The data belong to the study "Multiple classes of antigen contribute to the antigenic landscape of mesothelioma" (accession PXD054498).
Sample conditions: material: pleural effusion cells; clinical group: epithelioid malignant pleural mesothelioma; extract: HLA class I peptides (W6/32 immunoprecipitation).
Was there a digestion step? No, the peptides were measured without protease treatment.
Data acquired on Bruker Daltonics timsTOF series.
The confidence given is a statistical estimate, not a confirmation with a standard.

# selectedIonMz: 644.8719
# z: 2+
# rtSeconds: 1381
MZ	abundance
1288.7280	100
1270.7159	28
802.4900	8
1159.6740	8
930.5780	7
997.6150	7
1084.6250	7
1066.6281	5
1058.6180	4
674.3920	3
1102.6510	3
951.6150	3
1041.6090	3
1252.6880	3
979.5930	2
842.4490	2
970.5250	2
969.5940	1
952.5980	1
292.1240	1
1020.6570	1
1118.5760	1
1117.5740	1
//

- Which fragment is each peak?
  292.1240 is y2 +SW; 674.3920 is y5 +RLL; 802.4900 is y6 +K; 930.5780 is y7 +K; 1058.6180 is y8 +Q; 1159.6740 is y9 +T; 997.6150 is b8; 1084.6250 is b9 +S; 1041.6090 is y8-17; 979.5930 is b8-18; 1066.6281 is b9-18; 969.5940 is a8; 1288.7280 is p

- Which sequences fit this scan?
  {"ETQKKRLLSW": "99%"}

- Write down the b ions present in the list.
  b8 and b9.

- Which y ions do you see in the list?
  y2, y5, y6, y7, y8 and y9.